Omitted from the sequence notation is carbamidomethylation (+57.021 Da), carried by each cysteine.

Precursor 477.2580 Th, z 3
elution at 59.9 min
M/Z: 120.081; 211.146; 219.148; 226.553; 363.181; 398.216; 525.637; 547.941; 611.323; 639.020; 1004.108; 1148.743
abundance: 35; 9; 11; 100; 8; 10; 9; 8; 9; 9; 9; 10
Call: LPFVTNFNVGHGK [highly likely]
Mods: none
Molecular formula: C67H100N18O17
Monoisotopic mass: 1428.7514 Da
Precursor mass error: +0.5 ppm
Matched intensity: 28%
Backbone bonds with an ion: 3 of 12
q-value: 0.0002
Protein: Endo-beta-N-acetylglucosaminidase D (SAMN02745226_01500, A0A1M7T3B2)
Location: 386-398
Taxon: Fervidobacterium gondwanense
Observed mass: 1428.752 Da
Order not shown by the fragments: L1-P2, F3-F7, N8-V9, G10-K13
Peaks accounted for: 120.081 [immonium F]; 211.146 [b2]; 398.216 [y4]; 611.323 [y6]

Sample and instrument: Source organism: Fervidobacterium gondwanense DSM 13020. Recorded for this sample: strain: DSM 13020; genome: CP126501. The protease used was trypsin. The mass spectrometer was Orbitrap Exploris 480.